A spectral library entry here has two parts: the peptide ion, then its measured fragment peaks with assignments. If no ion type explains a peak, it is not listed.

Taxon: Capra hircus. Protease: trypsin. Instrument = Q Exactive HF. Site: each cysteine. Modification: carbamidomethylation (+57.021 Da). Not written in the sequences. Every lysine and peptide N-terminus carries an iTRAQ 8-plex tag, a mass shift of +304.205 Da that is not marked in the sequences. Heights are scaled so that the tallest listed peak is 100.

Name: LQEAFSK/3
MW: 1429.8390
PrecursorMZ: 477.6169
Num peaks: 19
101.071 39 Q immonium
102.055 36 E immonium
226.162 3 y1(2+)
258.109 10 int. QE
269.678 4 y2(2+)
305.208 32 intact tag
390.299 12 a1
418.292 100 b1
451.314 40 y1
518.356 5 a2
538.346 60 y2
546.352 57 b2
647.397 13 a3
675.393 61 b3
685.414 16 y3
718.440 6 a4
729.409 4 b4-NH3
746.433 21 b4
756.455 4 y4
Confidence in the match: very high, 99%

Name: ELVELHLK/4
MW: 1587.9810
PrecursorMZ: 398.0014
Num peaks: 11
102.055 21 E immonium
110.071 100 H immonium
351.233 31 y3(2+)
406.256 9 a1
434.252 56 b1
451.316 47 y1
472.296 7 y5(2+)
519.343 7 a2
547.340 12 b2
564.397 31 y2
701.461 8 y3
Confidence in the match: very high, 99%